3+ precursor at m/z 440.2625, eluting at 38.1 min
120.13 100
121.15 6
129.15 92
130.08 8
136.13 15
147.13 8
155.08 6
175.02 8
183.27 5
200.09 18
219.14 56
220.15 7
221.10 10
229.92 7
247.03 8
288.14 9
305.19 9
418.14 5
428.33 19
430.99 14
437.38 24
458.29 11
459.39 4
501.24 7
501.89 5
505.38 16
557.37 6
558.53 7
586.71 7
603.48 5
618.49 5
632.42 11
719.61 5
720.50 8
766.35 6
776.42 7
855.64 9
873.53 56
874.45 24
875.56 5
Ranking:
  FVAKPGTLSISAK [confident]
Modified residues: none; Chemical formula: C61H103N15O17; Mass error: +0.0 ppm; Bond coverage: 8 of 12; Residues whose order the peaks leave open: F1-V2, G6-T7, S9-I10, S11-A12
Fragment assignments: y(1)+ (147.13), y(3)+ (305.19), y(5)+ (505.38), y(6)+ (618.49), y(8)+ (776.42), y(9)+ (873.53), y(9)++ (437.38), y(10)++ (501.24), b(2)+ (247.03), y(1)-H2O+ (129.15), y(2)-H2O+ (200.09), y(3)-NH3+ (288.14), a(2)+ (219.14), b(4)-H2O+ or y(9)-H2O++ (428.33), imm(F) (120.13), y(9)+ iso1 (874.45)

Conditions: The sample was sourced from Methylorubrum extorquens PA1. Recorded for this sample: strain: PA1; material: bacterial cells; setting: in planta (Arabidopsis thaliana phyllosphere). Digestion was done with trypsin. The mass spectrometer used was Orbitrap Fusion, with HCD as the fragmentation method. Fragments were measured at unit resolution, so match them within 0.5 m/z.